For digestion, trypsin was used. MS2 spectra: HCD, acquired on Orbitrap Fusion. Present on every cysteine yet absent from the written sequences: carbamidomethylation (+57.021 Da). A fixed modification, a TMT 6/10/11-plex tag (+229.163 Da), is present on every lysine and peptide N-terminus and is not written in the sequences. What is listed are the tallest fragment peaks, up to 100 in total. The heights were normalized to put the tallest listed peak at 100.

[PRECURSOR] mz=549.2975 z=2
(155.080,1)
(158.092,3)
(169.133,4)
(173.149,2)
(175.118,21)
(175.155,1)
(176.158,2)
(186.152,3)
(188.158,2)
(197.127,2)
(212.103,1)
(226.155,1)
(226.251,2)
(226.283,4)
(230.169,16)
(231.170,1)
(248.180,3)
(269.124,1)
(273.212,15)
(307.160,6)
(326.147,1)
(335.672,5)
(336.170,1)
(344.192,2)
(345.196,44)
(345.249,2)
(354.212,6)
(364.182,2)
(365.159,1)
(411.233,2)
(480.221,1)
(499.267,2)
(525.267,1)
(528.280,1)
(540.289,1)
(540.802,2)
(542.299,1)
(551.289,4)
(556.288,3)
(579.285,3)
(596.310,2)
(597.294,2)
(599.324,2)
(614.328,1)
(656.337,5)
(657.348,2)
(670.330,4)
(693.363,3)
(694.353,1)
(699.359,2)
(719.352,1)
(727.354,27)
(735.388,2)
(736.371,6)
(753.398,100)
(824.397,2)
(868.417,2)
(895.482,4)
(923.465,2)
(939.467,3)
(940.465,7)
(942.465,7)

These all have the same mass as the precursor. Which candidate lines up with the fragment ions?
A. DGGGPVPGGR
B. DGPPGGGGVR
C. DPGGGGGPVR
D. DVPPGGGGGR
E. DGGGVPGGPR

C. In terms of matched b and y ions, the counts are 4 for A, 7 for B, 12 for C, 4 for D and 4 for E.

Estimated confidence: 0.99
Assignments:
  155.08 int. PG
  158.09 y_1-NH3
  169.13 int. PV-CO
  175.12 y_1
  197.13 int. PV
  212.10 int. PGG
  230.17 intact tag
  269.12 int. PGGG
  345.20 b_1
  354.21 y_3-NH3
  411.23 y_4-NH3
  499.27 b_3
  525.27 y_6-NH3
  540.29 p-H2O(2+)
  542.30 y_6
  556.29 b_4
  599.32 y_7
  656.34 y_8
  670.33 b_6
  699.36 a_7
  727.35 b_7
  736.37 y_9-NH3
  753.40 y_9
  824.40 b_8
  923.47 b_9